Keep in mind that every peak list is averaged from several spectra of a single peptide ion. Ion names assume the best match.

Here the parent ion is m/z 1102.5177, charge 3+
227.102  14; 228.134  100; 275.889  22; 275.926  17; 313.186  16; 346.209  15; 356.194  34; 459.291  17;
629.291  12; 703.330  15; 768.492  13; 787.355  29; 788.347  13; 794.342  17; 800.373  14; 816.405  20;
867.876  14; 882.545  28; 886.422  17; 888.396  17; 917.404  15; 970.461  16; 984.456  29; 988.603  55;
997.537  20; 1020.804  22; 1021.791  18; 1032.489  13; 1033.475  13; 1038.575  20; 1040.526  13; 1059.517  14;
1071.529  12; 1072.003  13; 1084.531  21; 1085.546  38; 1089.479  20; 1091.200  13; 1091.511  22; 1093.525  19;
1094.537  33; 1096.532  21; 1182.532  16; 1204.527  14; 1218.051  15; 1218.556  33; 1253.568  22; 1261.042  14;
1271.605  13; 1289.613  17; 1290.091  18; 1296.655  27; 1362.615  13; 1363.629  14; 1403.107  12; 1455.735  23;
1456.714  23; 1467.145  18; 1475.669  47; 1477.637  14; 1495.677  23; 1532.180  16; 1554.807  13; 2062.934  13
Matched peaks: b2 228.134; b3 356.194; y5 629.291; y7 787.355; y7 M+1 788.347; b7 800.373; y8 886.422; y19 2+ 1089.479; y20 2+ 1182.532; y21 2+ 1218.051; y21 2+ M+1 1218.556; y22 2+ 1253.568; y11 1271.605; y24 2+ 1362.615; y26-NH3 2+ 1467.145; y26 2+ 1475.669; y13-H2O 1477.637; y13 1495.677; y18 2062.934
Assignment: VQQPEFAAAK(cm)DGYTFVSHQQEVGTGYFDK, probability 90%
Elemental formula: C149H213N37O49
Calculated monoisotopic mass: 3304.5313 Da
Explained intensity: 35%

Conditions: The origin of the sample is Escherichia coli. MS2 fragmentation method: HCD.